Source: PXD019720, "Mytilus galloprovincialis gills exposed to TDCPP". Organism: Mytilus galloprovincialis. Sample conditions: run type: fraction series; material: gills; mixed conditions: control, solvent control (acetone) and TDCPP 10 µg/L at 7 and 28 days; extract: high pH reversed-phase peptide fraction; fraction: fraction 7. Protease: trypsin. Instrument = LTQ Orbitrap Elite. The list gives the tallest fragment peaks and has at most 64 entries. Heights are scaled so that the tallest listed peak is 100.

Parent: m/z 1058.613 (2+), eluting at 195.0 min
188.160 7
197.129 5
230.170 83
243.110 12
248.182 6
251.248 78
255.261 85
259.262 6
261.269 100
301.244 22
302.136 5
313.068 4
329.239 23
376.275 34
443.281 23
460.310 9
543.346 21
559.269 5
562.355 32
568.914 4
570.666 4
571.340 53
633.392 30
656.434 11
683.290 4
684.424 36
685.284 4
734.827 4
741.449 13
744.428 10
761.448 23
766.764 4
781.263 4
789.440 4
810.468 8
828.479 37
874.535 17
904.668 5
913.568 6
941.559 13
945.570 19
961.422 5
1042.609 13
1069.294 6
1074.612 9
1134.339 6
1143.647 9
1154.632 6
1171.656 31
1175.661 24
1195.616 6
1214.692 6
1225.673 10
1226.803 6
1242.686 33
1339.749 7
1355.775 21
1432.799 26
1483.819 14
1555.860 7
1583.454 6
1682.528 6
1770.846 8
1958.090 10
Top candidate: (tmt)-VNQIGSITEAIQAWK(tmt)
How sure: near certain, 99%
Molecular formula: C90[13C]8H160N22[15N]2O27 | Calculated monoisotopic mass: 2115.2094 Da | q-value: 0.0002
Peaks accounted for:
- 230.170: whole tag
- 243.110: int NQ
- 301.244: a1
- 302.136: int TEA
- 329.239: b1
- 376.275: y1
- 443.281: b2
- 543.346: a3
- 562.355: y2
- 571.340: b3
- 633.392: y3
- 656.434: a4
- 684.424: b4
- 741.449: b5
- 744.428: y4-NH3
- 761.448: y4
- 810.468: b6-H2O
- 828.479: b6
- 874.535: y5
- 913.568: a7
- 941.559: b7
- 945.570: y6
- 1042.609: b8
- 1074.612: y7
- 1154.632: b9-NH3
- 1171.656: b9
- 1175.661: y8
- 1214.692: a10
- 1225.673: b10-NH3
- 1242.686: b10
- 1355.775: b11
- 1432.799: y11
- 1483.819: b12